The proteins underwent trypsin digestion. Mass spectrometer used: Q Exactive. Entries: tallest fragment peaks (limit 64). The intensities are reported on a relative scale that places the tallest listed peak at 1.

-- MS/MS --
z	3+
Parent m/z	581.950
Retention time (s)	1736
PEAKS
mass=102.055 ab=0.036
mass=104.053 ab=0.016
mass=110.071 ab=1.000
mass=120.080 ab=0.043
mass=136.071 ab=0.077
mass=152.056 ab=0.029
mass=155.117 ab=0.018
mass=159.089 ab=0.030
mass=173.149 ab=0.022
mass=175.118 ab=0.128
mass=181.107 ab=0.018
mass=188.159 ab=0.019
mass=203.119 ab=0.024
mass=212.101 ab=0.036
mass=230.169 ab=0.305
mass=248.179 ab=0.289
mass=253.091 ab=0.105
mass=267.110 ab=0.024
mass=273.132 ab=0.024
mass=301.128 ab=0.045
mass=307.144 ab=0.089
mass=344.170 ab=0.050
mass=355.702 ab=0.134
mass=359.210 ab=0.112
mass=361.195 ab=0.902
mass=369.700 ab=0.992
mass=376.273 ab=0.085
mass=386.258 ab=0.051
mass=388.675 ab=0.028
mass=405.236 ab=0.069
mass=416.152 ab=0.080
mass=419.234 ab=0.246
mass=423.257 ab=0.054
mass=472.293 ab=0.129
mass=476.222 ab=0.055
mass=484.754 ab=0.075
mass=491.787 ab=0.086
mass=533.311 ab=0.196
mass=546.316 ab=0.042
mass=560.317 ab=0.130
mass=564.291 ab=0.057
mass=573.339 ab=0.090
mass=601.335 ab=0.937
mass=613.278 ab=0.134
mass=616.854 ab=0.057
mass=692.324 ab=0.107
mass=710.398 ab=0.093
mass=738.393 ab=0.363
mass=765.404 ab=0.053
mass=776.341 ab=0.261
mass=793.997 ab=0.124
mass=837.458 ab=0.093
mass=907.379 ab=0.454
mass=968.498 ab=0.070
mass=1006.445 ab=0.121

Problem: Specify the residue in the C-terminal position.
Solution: Residue: arginine (R).

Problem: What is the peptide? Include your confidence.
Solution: (tmt)-EIEHVMYHDWR - 99%

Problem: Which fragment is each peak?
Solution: 102.06 (immonium E), 104.05 (immonium M), 110.07 (immonium H), 159.09 (immonium W), 175.12 (y1), 230.17 (whole tag), 253.09 (int HD), 273.13 (int YH-CO), 301.13 (int YH), 307.14 (y4^2+), 344.17 (y2-NH3), 359.21 (b1), 361.20 (y2), 369.70 (b4^2+), 388.68 (y5^2+), 416.15 (int YHD), 419.23 (b5^2+), 472.29 (b2), 476.22 (y3), 484.75 (b6^2+), 573.34 (a3), 601.34 (b3), 613.28 (y4), 692.32 (b9^2+), 710.40 (a4), 738.39 (b4), 776.34 (y5), 837.46 (b5), 907.38 (y6), 968.50 (b6), 1006.45 (y7)

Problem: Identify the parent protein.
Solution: Small ribosomal subunit protein mS34 (MRPS34, P82930), residues 130 to 140.

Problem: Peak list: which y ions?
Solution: y1, y2, y3, y4, y5, y6 and y7.